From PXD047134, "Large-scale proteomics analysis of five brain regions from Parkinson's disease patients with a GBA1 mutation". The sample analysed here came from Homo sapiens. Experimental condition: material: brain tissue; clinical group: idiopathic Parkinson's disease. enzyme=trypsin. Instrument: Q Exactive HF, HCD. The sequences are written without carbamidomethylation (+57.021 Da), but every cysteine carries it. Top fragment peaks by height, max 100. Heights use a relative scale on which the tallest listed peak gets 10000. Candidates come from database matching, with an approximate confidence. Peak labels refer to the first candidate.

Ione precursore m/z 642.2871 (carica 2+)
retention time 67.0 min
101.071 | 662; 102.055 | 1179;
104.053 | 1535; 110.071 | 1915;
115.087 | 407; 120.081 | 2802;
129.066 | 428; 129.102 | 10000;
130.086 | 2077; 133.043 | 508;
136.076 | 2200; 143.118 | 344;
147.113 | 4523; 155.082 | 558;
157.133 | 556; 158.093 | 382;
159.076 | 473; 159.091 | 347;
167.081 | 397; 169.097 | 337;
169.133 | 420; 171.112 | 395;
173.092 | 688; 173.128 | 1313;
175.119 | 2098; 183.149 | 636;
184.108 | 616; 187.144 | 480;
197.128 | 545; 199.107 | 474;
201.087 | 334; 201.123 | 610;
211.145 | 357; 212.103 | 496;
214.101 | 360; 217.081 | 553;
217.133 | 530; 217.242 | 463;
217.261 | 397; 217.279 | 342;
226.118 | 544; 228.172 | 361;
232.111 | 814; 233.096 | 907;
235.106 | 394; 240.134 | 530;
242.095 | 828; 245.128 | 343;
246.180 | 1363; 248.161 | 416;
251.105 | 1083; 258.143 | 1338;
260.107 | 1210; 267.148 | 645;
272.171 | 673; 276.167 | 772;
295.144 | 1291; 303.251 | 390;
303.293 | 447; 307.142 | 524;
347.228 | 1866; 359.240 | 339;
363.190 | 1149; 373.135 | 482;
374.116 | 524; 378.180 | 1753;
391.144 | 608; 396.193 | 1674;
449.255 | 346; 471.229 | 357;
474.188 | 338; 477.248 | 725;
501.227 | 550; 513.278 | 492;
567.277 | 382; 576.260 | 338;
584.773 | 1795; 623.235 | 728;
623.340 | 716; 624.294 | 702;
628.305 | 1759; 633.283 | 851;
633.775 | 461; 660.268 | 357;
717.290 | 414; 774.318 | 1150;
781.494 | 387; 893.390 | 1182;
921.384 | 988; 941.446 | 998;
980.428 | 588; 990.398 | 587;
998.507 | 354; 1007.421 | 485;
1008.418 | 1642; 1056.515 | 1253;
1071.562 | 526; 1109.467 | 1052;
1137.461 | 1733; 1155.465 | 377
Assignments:
* 147.113 = y1
* 363.190 = y3
* 567.277 = y5
* 624.294 = y6
* 584.773 = y10^2+
* 474.188 = b4
* 660.268 = b5
* 717.290 = b6
* 774.318 = b7
* 921.384 = b8
* 1008.418 = b9
* 1137.461 = b10
* 129.102 = y1-H2O
* 130.086 = y1-NH3
* 258.143 = y2-H2O
* 576.260 = y10-NH3^2+
* 990.398 = b9-H2O
* 893.390 = a8
* 980.428 = a9
* 1109.467 = a10
* 633.283 = prec-H2O^2+
* 633.775 = prec-NH3^2+
* 102.055 = imm(E)
* 120.081 = imm(F)
* 159.091 = imm(W)
Putative peptide: DRN[+0.9840]SWGGFSEK
Probability correct: 95%
Molecular formula: C55H78N16O20
Calculated mass: 1282.5578 Da
Precursor error: +1.4 ppm
Share of listed intensity explained: 41%
Cleavages seen: 8 of 10
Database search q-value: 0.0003
Protein match: Atlastin-1 (ATL1, Q8WXF7)
Location: 7-17
Species: Homo sapiens
Measured neutral mass: 1282.560 Da